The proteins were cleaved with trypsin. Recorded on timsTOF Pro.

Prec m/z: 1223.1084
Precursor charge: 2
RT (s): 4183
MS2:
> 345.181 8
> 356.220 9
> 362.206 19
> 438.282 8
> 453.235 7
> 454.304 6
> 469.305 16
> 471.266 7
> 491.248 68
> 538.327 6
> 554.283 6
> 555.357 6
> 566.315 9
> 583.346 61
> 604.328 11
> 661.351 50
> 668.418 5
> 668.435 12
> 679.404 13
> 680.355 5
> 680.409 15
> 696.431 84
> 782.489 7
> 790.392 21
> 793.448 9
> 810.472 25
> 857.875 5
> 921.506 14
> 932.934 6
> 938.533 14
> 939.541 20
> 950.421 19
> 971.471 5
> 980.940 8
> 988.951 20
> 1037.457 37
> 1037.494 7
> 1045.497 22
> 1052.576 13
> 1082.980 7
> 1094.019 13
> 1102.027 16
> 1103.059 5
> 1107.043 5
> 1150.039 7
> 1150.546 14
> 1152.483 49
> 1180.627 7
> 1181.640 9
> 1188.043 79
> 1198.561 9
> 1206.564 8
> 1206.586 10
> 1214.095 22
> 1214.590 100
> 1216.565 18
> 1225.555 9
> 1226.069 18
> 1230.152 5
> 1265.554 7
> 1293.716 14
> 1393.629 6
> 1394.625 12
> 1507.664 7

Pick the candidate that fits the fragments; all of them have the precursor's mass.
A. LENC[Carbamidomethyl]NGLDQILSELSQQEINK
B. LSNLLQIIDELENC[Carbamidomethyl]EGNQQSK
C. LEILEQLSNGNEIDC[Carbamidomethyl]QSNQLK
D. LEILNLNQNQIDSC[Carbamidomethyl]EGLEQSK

Answer: D (LEILNLNQNQIDSC[Carbamidomethyl]EGLEQSK). Matches (b and y ions) = 1 for A, 2 for B, 5 for C and 23 for D.

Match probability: 0.99
Ions assigned:
- 362.21: y3
- 491.25: y4
- 604.33: y5
- 661.35: y6
- 790.39: y7
- 950.42: y8
- 1037.46: y9
- 1152.48: y10
- 1265.55: y11
- 1393.63: y12
- 1507.66: y13
- 988.95: y17^2+
- 1045.50: y18^2+
- 1102.03: y19^2+
- 356.22: b3
- 469.31: b4
- 583.35: b5
- 696.43: b6
- 810.47: b7
- 938.53: b8
- 1052.58: b9
- 1180.63: b10
- 1293.72: b11
- 345.18: y3-NH3
- 566.32: b5-NH3
- 679.40: b6-NH3
- 793.45: b7-NH3
- 921.51: b8-NH3
- 668.44: a6
- 1214.10: p-H2O^2+
- 1214.59: p-NH3^2+
- 454.30: internal-ILNL
- 1181.64: b10 M+1